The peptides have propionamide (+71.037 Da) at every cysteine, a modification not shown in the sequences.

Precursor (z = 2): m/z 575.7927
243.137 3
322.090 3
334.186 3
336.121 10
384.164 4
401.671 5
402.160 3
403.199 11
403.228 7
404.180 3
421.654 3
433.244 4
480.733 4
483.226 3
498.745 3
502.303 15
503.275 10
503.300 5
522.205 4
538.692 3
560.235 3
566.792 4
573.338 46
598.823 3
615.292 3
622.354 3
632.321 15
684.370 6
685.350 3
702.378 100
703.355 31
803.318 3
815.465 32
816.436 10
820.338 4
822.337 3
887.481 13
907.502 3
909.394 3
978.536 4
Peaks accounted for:
y3: 403.228
y4: 502.303
y5: 573.338
y6: 702.378
y7: 815.465
y8: 978.536
b3: 336.121
y6-H2O: 684.370
y6-NH3: 685.350
b5-H2O: 560.235
precursor-H2O++: 566.792
int IE: 243.137
Sequence: GDYIEAVLDR
ID confidence: confident
Mods: none; Bond coverage: 6 of 9; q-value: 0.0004; Protein match: Glycogen phosphorylase, brain form (PYGB, P11216); Protein positions: 261-270; Order taken from the database: G1-D2, L8-R10

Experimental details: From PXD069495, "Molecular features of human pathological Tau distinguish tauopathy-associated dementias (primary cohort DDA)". The sample was obtained from Homo sapiens. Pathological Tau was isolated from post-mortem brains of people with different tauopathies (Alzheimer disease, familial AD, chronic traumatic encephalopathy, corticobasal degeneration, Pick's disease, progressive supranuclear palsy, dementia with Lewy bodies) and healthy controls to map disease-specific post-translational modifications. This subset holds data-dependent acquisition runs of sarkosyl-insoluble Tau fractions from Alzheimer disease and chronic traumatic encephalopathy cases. Conditions of this sample: material: cerebral cortex; clinical group: Alzheimer disease; extract: sarkosyl-insoluble fraction. Protease: trypsin. Data acquired on timsTOF Pro.